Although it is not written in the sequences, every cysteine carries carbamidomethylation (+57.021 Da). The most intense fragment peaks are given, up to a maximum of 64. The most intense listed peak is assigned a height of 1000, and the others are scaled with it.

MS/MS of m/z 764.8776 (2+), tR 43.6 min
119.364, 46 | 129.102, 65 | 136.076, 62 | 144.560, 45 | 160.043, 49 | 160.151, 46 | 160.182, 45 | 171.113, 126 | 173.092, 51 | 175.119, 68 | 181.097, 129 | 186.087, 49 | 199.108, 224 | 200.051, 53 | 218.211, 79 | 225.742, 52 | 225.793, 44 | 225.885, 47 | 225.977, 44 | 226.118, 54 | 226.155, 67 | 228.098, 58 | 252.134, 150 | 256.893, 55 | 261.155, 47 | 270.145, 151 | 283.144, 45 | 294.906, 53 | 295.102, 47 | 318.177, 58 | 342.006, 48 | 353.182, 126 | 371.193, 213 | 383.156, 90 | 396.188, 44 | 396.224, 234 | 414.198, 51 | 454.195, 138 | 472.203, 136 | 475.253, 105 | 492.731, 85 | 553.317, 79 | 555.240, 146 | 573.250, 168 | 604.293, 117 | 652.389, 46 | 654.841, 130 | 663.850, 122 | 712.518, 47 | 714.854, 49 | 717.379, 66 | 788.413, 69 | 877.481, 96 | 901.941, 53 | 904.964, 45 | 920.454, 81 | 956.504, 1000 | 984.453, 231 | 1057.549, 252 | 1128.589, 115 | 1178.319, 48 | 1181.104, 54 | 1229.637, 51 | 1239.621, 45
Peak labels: y1-H2O = 129.10; internal-PT-CO = 171.11; internal-TA = 173.09; internal-PT-H2O = 181.10; internal-PT = 199.11; internal-PTA-H2O = 252.13; internal-PTA = 270.15; internal-PTAT = 371.19; b4-H2O = 383.16; b5-H2O = 454.20; b5 = 472.20; y4 = 475.25; b6-H2O = 555.24; b6 = 573.25; y5 = 604.29; y13-H2O^2+ = 654.84; y13^2+ = 663.85; y6 = 717.38; y7 = 788.41; y9 = 956.50; y10 = 1057.55; y11 = 1128.59; y12 = 1229.64
Best match: SDPTATPAAIEAQEK
Estimated confidence: confident, 99%
Mods: none | Formula: C64H105N17O26 | Error: -0.7 ppm | Matched intensity: 59% | Source protein: NADH:ubiquinone reductase (non-electrogenic) (A0A0F7SUR1) | Location: 438-452 | Species: Phaffia rhodozyma | Residues whose order the peaks leave open: S1-D2, P7-A8, A12-K15

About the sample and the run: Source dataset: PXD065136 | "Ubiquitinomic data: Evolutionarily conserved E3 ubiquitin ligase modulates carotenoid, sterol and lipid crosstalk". The analysed material came from Phaffia rhodozyma. Conditions of this sample: strain: CBS 6938; material: cells; time: 12 h culture; extract: K-ε-GG ubiquitin remnant peptide enrichment. Digestion: trypsin. Recorded with HCD fragmentation (instrument: Q Exactive HF-X).